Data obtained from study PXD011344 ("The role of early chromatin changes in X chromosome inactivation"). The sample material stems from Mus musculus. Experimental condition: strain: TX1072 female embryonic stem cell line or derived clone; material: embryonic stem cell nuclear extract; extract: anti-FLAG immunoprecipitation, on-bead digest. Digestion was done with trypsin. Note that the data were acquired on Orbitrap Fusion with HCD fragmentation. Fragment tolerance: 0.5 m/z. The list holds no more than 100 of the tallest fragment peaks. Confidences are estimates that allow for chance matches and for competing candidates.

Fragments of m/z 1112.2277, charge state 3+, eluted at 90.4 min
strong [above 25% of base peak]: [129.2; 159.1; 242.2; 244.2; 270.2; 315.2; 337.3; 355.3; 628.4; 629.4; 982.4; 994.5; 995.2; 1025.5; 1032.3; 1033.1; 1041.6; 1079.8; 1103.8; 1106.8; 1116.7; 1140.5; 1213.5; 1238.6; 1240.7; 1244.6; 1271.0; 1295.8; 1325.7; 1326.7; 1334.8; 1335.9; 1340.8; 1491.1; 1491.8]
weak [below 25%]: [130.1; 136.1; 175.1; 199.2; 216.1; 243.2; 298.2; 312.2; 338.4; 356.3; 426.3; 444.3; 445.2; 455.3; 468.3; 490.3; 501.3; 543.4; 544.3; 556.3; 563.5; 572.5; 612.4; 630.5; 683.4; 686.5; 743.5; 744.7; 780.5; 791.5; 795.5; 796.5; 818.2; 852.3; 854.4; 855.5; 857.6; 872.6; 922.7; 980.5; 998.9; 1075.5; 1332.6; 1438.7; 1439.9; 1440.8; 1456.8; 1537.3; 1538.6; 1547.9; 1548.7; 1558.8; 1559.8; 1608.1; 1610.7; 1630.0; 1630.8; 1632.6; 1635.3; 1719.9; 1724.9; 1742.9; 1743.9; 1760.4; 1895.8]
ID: IKLPTLEDNAFNSWFWKENEESIVEAPK - 98%
Mods: none; Elemental formula: C154H228N36O47; Calculated monoisotopic mass: 3333.6558 Da; Error: +1.7 ppm; Share of listed intensity explained: 35%; Bond coverage: 15 of 27
Peak labels:
129.2	y1-H2O
159.1	imm(W)
242.2	b2
244.2	y2
298.2	y3-NH3
315.2	y3
337.3	b3-H2O
355.3	b3
356.3	b3 M+1
426.3	y4-H2O
444.3	y4
501.3	y9++
543.4	y5
743.5	y7
795.5	b7
854.4	y8-H2O
855.5	y8-NH3
872.6	y8
982.4	b16++
994.5	y25+++
1213.5	y20++
1244.6	y11
1271.0	y21++
1491.1	y25++
1537.3	b26-H2O++
1558.8	y13
1559.8	y13 M+1
1630.0	b14